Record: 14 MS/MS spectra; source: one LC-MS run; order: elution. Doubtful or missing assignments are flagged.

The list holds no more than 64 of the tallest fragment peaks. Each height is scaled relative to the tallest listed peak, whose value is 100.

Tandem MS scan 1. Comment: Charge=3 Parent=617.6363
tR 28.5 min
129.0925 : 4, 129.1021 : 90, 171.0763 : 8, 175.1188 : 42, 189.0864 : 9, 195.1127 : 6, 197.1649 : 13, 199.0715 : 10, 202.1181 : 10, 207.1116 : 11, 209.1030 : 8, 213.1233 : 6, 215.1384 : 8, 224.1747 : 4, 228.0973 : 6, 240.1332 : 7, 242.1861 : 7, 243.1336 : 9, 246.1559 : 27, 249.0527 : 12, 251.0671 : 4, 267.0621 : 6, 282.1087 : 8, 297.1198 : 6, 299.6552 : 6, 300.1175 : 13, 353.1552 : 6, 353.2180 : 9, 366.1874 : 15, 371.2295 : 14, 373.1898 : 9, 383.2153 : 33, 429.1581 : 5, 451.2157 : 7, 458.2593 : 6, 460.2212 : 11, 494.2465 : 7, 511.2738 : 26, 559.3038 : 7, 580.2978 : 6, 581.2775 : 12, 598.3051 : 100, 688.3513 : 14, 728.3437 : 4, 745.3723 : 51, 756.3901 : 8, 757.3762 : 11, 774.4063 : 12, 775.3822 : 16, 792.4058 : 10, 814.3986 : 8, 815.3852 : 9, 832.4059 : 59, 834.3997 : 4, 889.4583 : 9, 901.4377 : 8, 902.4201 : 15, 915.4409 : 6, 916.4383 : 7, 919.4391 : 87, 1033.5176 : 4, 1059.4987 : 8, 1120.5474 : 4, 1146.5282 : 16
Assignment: KLESTESR(+0.98)SSFSQHAR (very strong)
Protein: Prelamin-A/C (LMNA, P02545) | Location: 420-435 | Precursor neutral mass: 1849.887 Da
Labelled peaks:
171.08,internal ST-H2O
175.12,y1
189.09,internal ST
209.10,internal HA
215.14,internal LE-CO
224.17,b2-H2O
242.19,b2
243.13,internal LE
246.16,y2
299.66,y5++
353.16,internal SQH
353.22,b3-H2O
366.19,y3-NH3
371.23,b3
373.19,y6++
383.22,y3
451.22,y8-H2O++
458.26,b4
460.22,y8++
494.25,y4-NH3
511.27,y4
559.30,b5
580.30,y5-H2O
581.28,y5-NH3
598.31,y5
688.35,b6
728.34,y6-NH3
745.37,y6
757.38,b7-H2O
775.38,b7
814.40,y7-H2O
815.39,y7-NH3
832.41,y7
915.44,b8-NH3
919.44,y8
1059.50,y9-NH3
1146.53,y10-NH3

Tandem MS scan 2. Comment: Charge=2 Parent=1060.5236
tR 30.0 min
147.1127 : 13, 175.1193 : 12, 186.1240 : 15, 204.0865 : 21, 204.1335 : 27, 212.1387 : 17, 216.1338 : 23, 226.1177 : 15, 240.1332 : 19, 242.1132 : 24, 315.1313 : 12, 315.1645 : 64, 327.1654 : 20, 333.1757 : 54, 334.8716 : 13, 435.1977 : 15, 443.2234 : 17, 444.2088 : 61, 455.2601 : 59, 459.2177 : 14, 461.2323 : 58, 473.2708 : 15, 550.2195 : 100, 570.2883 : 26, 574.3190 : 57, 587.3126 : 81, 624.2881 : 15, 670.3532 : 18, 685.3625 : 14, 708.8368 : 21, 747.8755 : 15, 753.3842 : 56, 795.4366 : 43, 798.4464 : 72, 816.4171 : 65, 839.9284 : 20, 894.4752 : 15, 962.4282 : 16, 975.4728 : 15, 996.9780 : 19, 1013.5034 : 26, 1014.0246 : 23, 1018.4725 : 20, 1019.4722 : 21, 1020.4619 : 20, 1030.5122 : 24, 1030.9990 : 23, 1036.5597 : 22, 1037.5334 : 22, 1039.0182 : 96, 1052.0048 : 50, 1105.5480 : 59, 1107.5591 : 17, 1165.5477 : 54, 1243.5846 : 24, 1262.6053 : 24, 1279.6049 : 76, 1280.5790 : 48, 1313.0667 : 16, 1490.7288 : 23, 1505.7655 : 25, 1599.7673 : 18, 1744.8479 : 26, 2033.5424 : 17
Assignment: KSKENPR(+0.98)NFSDNQLQEGK (strong) or KSKENPRN(+0.98)FSDNQLQEGK (very weak)
Protein: Transgelin-2 (TAGLN2, P37802) | Location: 154-171 | Precursor neutral mass: 2119.033 Da
Labelled peaks under the best match:
147.11,y1
186.12,y2-H2O
204.13,y2
216.13,b2
315.13,internal QEG
315.16,y3-H2O
333.18,y3
443.22,y4-H2O
444.21,y4-NH3
455.26,b4-H2O
459.22,internal SKEN
461.23,y4
473.27,b4
570.29,b5-NH3
574.32,y5
587.31,b5
816.42,y7
1018.47,y9
1019.47,y9 13C
1052.00,parent-NH3++
1165.55,y10

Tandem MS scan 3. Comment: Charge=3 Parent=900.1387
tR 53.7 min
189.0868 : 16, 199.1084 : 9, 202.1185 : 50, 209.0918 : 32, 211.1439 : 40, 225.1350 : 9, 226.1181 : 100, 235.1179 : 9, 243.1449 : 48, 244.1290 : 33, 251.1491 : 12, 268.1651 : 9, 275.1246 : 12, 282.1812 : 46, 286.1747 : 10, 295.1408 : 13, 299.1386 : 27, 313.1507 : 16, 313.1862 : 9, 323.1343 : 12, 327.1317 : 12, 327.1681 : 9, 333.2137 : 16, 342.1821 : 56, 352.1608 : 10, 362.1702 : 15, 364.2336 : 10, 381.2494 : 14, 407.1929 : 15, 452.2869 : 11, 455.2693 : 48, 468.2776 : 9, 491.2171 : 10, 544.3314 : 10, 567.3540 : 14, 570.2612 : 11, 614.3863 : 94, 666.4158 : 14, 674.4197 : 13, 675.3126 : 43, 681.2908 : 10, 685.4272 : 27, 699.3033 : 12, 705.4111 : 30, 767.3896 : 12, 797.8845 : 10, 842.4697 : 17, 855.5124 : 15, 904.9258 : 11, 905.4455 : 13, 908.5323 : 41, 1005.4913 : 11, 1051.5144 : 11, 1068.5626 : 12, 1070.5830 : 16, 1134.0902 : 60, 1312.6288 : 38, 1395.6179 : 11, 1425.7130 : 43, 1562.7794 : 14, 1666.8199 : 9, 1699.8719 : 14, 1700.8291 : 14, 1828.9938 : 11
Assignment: TSNKPLMIIHHLDEC(+57.02)PHSQALKK picked at isotope +1 (strong)
Protein: Anterior gradient protein 2 homolog (AGR2, O95994) | Location: 67-89 | Precursor neutral mass: 2697.394 Da (M+1 peak)
Labelled peaks:
189.09,b2
674.42,y6
908.53,y8
1068.56,y9
1134.09,y19++
1312.63,y11
1425.71,y12
1562.78,y13

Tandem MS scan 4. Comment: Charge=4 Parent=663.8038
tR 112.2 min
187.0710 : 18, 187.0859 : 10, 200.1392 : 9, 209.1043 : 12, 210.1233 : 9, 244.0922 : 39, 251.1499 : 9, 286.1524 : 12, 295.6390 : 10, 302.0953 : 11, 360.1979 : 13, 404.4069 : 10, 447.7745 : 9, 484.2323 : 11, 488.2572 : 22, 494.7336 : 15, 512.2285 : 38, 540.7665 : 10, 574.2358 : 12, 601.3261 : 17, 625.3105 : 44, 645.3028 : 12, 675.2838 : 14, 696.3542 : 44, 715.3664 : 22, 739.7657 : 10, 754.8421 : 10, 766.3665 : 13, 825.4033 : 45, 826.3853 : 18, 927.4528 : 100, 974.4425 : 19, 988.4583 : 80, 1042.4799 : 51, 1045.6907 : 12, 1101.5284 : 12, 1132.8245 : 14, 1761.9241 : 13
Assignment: TC(+57.02)LHYLGEFGEDQIYEAHQQGR picked at isotope +1 (strong)
Protein: Marginal zone B- and B1-cell-specific protein (MZB1, Q8WU39) | Location: 142-163 | Precursor neutral mass: 2651.186 Da (M+1 peak)
Labelled peaks:
187.07,internal GE
209.10,internal AH
244.09,internal DQ
251.15,internal LH
302.10,internal GED
360.20,y3
484.23,a4
488.26,y4
494.73,y8++
512.23,b4
625.31,y5
675.28,b5
696.35,y6
825.40,y7
974.44,b8
988.46,y8
1101.53,y9

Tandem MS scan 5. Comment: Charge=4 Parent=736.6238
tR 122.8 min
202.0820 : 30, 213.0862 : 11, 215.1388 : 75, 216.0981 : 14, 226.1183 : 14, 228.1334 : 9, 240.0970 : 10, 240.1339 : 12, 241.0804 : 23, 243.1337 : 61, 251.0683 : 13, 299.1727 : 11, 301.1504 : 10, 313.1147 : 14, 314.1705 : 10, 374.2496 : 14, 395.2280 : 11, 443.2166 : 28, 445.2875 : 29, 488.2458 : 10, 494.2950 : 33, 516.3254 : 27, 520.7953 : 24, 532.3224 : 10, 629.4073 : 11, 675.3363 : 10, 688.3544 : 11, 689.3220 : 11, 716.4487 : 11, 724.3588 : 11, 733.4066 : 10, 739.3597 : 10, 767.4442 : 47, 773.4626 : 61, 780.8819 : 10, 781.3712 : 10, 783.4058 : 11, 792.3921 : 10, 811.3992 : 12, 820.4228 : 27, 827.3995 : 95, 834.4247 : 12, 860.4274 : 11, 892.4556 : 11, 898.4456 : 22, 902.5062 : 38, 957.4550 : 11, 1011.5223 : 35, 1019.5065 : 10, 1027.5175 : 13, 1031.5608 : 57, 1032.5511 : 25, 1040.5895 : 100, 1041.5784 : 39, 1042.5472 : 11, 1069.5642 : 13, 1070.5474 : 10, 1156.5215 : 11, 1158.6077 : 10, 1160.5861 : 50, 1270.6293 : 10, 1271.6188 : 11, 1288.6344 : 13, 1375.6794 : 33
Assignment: LEAEKQQLEEALNASQEEEGSLAAAKR picked at isotope +1 (strong)
Protein: Cingulin (CGN, Q9P2M7) | Location: 770-796 | Precursor neutral mass: 2942.466 Da (M+1 peak)
Labelled peaks:
215.14,a2
216.10,internal SQ
228.13,internal LN
243.13,b2
299.17,internal ALN
314.17,b3
374.25,y3
443.22,b4
445.29,y4
516.33,y5
629.41,y6
688.35,y13++
716.45,y7
773.46,y8
780.88,y15++
902.51,y9
1031.56,y10
1069.56,b9
1160.59,y11
1270.63,y12-H2O
1271.62,y12-NH3
1288.63,y12
1375.68,y13

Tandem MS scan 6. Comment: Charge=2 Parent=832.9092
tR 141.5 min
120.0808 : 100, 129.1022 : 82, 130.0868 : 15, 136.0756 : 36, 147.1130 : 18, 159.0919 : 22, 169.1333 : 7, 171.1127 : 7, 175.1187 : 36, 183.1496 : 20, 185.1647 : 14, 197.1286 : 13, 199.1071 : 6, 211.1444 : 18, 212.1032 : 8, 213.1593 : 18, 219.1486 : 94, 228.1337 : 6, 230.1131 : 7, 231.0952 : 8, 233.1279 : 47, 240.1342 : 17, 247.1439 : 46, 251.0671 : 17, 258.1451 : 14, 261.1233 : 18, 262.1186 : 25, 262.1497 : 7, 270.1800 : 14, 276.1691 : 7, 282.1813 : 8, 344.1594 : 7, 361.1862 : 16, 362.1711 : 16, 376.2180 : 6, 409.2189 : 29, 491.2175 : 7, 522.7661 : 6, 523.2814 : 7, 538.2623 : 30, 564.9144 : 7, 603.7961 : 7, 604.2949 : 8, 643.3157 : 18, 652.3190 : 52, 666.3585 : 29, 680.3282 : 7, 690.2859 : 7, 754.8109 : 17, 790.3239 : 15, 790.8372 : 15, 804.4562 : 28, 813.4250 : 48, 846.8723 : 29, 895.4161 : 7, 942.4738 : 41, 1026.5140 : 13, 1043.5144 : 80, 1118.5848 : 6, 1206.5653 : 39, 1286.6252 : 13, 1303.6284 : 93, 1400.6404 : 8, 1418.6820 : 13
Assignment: VFNPYTEFKEFSR picked at isotope +1 (strong)
Protein: EF-hand domain-containing protein D2 (EFHD2, Q96C19) | Location: 79-91 | Precursor neutral mass: 1663.804 Da (M+1 peak)
Labelled peaks:
120.08,imm. F
136.08,imm. Y
175.12,y1
212.10,internal NP
219.15,a2
231.10,internal TE
233.13,internal PY-CO
240.13,internal KE-H2O
247.14,b2
258.15,internal KE
261.12,internal PY
262.12,internal FN
262.15,y2
276.17,internal FK
344.16,b3-NH3
361.19,b3
362.17,internal PYT
409.22,y3
538.26,y4
603.80,y9++
604.29,y9++ 13C
643.32,y10-H2O++
652.32,y10++
666.36,y5
813.43,y6
942.47,y7
1043.51,y8
1303.63,y10
1400.64,y11-NH3

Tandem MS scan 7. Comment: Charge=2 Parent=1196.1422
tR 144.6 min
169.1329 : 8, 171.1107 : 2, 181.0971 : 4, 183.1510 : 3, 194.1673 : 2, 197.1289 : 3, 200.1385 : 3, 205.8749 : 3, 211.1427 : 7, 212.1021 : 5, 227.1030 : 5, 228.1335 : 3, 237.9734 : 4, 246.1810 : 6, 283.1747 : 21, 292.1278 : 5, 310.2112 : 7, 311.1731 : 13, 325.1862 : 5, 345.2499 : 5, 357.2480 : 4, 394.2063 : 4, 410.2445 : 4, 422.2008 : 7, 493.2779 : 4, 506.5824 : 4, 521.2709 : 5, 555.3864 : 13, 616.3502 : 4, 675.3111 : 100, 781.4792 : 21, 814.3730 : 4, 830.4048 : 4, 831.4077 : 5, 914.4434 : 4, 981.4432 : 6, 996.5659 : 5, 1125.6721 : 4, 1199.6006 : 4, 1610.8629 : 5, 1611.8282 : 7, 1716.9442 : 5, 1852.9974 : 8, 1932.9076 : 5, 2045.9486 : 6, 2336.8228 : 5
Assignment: GGPVQVLEDEELKSQPEPLVVK picked at isotope +1 (strong)
Protein: Methanethiol oxidase (SELENBP1, Q13228) | Location: 358-379 | Precursor neutral mass: 2390.270 Da (M+1 peak)
Labelled peaks:
212.10,b3
246.18,y2
283.17,a4
310.21,internal PLV
311.17,b4
325.19,internal PVQ
345.25,y3
422.20,b5-NH3
521.27,b6-NH3
555.39,y5
781.48,y7
996.57,y9
1610.86,y14
1853.00,y16

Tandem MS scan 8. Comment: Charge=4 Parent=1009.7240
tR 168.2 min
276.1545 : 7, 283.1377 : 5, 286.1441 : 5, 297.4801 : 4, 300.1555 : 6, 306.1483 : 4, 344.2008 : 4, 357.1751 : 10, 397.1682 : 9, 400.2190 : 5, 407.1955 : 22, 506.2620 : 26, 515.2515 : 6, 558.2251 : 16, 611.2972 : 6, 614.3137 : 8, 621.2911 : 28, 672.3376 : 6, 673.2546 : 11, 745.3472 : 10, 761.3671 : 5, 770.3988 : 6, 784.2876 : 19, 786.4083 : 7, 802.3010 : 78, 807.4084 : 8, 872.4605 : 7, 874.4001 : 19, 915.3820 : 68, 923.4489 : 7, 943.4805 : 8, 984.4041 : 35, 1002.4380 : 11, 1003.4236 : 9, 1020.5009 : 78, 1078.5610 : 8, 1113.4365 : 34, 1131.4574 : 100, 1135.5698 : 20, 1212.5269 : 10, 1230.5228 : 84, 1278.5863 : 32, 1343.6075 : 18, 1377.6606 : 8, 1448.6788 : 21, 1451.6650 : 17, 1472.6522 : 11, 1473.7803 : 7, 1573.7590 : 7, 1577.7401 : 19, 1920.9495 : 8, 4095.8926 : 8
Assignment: HSGFEDELSEVLENQSSQAELKEAVEEPSSKDVMEK picked at isotope +1 (strong)
Protein: Chromogranin-A (CHGA, P10645) | Location: 97-132 | Precursor neutral mass: 4034.867 Da (M+1 peak)
Labelled peaks:
276.15,y2
300.16,internal EAV
357.18,internal LEN
400.22,internal PSSK
407.20,y3
506.26,y4
558.23,b5
614.31,internal PSSKDV
621.29,y5
673.25,b6
784.29,b7-H2O
802.30,b7
915.38,b8
923.45,y8
984.40,b9-H2O
1020.50,y9
1113.44,b10-H2O
1131.46,b10
1230.52,b11
1278.59,y11
1343.61,b12
1377.66,y12
1448.68,y13
1472.65,b13
1577.74,y14

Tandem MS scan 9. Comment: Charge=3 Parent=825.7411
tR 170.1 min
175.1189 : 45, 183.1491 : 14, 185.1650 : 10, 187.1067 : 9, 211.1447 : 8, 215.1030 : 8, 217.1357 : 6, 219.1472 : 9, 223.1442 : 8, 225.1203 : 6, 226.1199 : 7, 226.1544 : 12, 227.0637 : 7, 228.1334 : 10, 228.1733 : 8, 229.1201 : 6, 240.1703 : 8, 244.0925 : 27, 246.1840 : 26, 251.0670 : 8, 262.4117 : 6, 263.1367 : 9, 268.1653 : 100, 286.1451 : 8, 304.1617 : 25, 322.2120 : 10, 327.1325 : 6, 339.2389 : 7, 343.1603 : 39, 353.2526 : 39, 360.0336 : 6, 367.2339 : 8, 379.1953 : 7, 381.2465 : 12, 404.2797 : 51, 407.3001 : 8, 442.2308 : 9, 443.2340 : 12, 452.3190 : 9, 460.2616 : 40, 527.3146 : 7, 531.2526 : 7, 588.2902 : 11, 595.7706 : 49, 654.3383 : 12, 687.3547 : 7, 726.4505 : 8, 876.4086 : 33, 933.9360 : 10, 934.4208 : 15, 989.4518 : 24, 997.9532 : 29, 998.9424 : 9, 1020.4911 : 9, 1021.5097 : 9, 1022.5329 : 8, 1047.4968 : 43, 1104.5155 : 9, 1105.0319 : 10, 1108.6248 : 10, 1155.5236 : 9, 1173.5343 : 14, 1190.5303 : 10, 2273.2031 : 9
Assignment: GPLLVQDVVFTDEMAHFDRER picked at isotope +1 (strong)
Protein: Catalase (CAT, P04040) | Location: 48-68 | Precursor neutral mass: 2474.201 Da (M+1 peak)
Labelled peaks:
175.12,y1
183.15,internal PL-CO
187.11,internal DV-CO
211.14,internal PL
215.10,internal DV
228.13,internal VQ
240.17,a3
244.09,internal QD
268.17,b3
304.16,y2
343.16,internal VQD
353.25,a4
381.25,b4
442.23,internal VQDV
443.23,y3-NH3
460.26,y3
531.25,y8++
595.77,y9++
876.41,y14++
933.94,y15++
989.45,y16-NH3++
997.95,y16++
1047.50,y17++
1190.53,y9

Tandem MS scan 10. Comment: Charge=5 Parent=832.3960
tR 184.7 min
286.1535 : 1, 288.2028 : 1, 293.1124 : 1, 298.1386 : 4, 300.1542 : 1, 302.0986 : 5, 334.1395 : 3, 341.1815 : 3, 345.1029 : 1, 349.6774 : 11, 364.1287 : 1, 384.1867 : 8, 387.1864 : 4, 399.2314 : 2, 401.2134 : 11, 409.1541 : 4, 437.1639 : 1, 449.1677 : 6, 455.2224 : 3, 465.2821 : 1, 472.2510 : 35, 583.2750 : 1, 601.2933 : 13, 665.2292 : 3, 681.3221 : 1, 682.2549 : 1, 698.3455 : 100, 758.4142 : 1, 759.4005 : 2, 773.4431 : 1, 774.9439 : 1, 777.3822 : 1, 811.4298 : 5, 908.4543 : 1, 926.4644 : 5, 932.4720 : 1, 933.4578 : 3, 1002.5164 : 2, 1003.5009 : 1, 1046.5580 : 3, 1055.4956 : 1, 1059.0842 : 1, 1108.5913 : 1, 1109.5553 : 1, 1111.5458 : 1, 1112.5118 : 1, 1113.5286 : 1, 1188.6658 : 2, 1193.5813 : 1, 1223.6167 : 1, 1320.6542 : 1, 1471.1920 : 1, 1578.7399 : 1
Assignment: MNYSDAIVWLKEHDVKKEDGTFYEFGEDIPEAPER (strong)
Protein: Asparagine--tRNA ligase, cytoplasmic (NARS1, O43776) | Location: 391-425 | Precursor neutral mass: 4156.944 Da
Labelled peaks:
286.15,y2-H2O
293.11,internal YE
298.14,internal PEA
300.15,internal DAI
302.10,internal EDG
334.14,internal EFG
349.68,y6++
384.19,y3-NH3
387.19,internal SDAI
401.21,y3
409.15,b3
437.16,internal YSDA
449.17,internal FGED
455.22,y4-NH3
472.25,y4
601.29,y5
665.23,b6-NH3
681.32,y6-NH3
682.25,b6
698.35,y6
811.43,y7
908.45,y8-H2O
926.46,y8
1055.50,y9
1112.51,y10

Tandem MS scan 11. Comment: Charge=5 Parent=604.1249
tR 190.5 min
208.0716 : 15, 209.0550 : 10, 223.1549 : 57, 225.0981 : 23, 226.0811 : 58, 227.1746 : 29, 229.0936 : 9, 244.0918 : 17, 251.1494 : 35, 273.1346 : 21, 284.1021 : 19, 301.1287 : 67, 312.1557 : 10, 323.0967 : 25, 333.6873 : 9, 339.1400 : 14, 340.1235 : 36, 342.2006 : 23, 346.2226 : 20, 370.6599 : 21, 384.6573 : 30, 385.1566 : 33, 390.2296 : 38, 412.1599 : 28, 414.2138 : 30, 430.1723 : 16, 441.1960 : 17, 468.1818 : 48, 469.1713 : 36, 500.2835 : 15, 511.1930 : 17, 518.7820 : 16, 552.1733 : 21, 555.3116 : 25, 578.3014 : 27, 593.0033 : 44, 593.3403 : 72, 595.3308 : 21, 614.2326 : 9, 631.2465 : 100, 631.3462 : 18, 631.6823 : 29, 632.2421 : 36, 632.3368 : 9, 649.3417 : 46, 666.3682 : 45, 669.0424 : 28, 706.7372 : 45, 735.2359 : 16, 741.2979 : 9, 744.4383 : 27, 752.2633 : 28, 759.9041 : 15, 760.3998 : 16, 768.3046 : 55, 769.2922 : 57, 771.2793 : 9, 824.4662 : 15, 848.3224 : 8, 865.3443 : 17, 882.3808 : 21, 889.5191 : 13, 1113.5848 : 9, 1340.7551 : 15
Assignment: QNNEYHILLDIKTRLEQEIATYRR (strong)
Protein: Keratin, type I cytoskeletal 20 (KRT20, P35900) | Location: 349-372 | Precursor neutral mass: 3015.588 Da
Labelled peaks:
223.15,internal HI-CO
225.10,b2-H2O
226.08,b2-NH3
227.17,internal IL
229.09,internal NN
244.09,internal NE
251.15,internal HI
273.13,internal YH-CO
301.13,internal YH
333.69,y5++
339.14,b3-H2O
340.12,b3-NH3
342.20,internal LLD
384.66,b6-H2O++
390.23,y6++
412.16,internal EYH-H2O
414.21,internal YHI
430.17,internal EYH
441.20,b7-H2O++
468.18,b4-H2O
469.17,b4-NH3
500.28,internal TRLE
518.78,y8++
555.31,y13+++
578.30,y4-NH3
593.00,y14+++
593.34,y14+++ 13C
595.33,y4
631.25,b5-H2O
631.35,y15+++
631.68,y15+++ 13C
649.34,y5-NH3
666.37,y5
669.04,y16+++
706.74,y17+++
744.44,y18+++
759.90,y12-NH3++
760.40,y12-NH3++ 13C
768.30,b6-H2O
769.29,b6-NH3
882.38,b7-NH3

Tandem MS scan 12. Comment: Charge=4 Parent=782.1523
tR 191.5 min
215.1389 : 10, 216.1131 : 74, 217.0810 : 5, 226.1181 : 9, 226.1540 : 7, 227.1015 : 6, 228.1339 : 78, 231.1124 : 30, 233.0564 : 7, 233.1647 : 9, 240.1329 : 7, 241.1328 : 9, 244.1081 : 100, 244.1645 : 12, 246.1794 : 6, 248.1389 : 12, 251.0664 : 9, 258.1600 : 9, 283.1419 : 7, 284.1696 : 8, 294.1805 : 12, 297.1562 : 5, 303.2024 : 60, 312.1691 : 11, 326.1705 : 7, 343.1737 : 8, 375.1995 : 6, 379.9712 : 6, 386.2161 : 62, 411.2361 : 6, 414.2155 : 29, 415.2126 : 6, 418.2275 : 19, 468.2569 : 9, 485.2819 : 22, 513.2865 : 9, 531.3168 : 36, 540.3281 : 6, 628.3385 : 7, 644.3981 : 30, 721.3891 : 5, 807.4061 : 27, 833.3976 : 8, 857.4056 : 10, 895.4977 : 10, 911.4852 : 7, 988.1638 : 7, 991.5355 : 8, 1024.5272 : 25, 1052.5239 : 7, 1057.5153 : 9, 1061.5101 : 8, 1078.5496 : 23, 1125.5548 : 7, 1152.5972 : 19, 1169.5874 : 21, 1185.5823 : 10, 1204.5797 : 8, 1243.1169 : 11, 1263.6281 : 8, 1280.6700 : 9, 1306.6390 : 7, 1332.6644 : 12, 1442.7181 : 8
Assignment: GLGWVQFSSEEGLRNALQQENHIIDGVK picked at isotope +1 (weak) or GLGWVQFSSEEGLRN(+0.98)ALQQENHIIDGVK (very weak) or GLGWVQFSSEEGLRNALQ(+0.98)QENHIIDGVK (very weak)
Protein: SRA stem-loop-interacting RNA-binding protein, mitochondrial (SLIRP, Q9GZT3) | Location: 61-88 | Precursor neutral mass: 3124.580 Da (M+1 peak)
Labelled peaks under the best match:
228.13,b3
246.18,y2
303.20,y3
343.17,internal GWV
375.20,internal VQF
386.22,a4
414.22,b4
418.23,y4
513.29,b5
531.32,y5
644.40,y6
857.41,b16-H2O++
895.50,y8
1024.53,y9
1125.55,y20++
1152.60,y10
1263.63,y11-NH3
1280.67,y11
1306.64,y23++

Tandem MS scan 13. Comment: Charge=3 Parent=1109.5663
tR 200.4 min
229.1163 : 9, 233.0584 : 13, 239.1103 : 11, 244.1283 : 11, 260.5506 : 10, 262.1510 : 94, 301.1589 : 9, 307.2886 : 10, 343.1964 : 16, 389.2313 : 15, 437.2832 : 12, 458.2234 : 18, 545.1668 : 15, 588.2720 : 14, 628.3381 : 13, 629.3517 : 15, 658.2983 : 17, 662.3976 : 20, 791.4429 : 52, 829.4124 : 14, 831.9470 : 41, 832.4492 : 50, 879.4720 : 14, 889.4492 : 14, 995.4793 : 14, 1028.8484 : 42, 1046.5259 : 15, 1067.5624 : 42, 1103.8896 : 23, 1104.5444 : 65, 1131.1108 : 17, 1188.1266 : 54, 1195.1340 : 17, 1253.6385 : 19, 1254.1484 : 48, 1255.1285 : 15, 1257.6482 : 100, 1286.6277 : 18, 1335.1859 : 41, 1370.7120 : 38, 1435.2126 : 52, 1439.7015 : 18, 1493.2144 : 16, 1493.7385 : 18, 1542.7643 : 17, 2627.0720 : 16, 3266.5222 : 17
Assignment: KDVDEAYMNKVELESRLEGLTDEINFLR (strong)
Protein: Keratin, type II cytoskeletal 8 (KRT8, P05787) | Location: 198-225 | Precursor neutral mass: 3325.677 Da
Labelled peaks:
244.13,b2
343.20,b3
458.22,b4
658.30,b6
662.40,y5
791.44,y6
831.95,y14++
832.45,y14++ 13C
889.45,y7-NH3
1103.89,parent-NH3+++
1131.11,y19++
1188.13,y20++
1253.64,y21++
1254.15,y21++ 13C
1335.19,y22++
1370.71,y23++
1435.21,y24++

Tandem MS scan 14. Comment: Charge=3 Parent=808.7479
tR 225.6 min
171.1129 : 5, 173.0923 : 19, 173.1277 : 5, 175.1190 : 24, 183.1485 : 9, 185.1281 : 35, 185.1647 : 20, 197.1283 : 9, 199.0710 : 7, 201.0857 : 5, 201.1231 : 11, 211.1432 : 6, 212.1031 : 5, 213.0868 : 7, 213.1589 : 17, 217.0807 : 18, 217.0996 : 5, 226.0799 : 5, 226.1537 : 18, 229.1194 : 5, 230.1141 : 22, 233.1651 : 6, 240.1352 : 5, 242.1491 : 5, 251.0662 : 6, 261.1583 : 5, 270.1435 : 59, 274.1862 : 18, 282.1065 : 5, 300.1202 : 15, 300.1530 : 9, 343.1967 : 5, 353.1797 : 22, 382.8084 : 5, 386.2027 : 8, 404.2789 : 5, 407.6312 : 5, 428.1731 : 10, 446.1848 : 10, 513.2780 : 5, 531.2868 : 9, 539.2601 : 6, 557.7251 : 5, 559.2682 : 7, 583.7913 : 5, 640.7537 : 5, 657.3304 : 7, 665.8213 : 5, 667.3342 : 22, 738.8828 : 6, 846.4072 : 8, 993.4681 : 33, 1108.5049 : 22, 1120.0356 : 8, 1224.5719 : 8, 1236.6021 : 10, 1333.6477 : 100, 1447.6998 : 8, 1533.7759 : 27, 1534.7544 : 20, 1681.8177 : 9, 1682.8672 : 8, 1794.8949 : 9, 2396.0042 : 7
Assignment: AIDTTQLFSLPKDFWEQEVR picked at isotope +1 (strong)
Protein: Phosphoenolpyruvate carboxykinase [GTP], mitochondrial (PCK2, Q16822) | Location: 589-608 | Precursor neutral mass: 2423.222 Da (M+1 peak)
Labelled peaks:
173.13,internal SL-CO
175.12,y1
183.15,internal LP-CO
185.13,b2
199.07,internal DT-H2O
201.12,internal SL
211.14,internal LP
212.10,internal TQ-H2O
217.08,internal DT
226.15,internal PK
229.12,internal ID
230.11,internal TQ
233.17,internal LF-CO
242.15,internal QL
261.16,internal LF
274.19,y2
300.15,b3
343.20,internal TQL
386.20,y3-NH3
446.18,internal DTTQ
513.28,y4-H2O
531.29,y4
667.33,y10++
846.41,y6
993.47,y7
1108.50,y8
1120.04,y18++
1236.60,y9
1333.65,y10
1533.78,y12

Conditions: Sample: Homo sapiens. Sample conditions: material: colon mucosa biopsy; clinical group: rheumatoid arthritis, gastrointestinal healthy; method: label-free LC-MS/MS, Q Exactive Plus, positive DDA. Digestion enzyme: trypsin. Method used for fragmentation: HCD.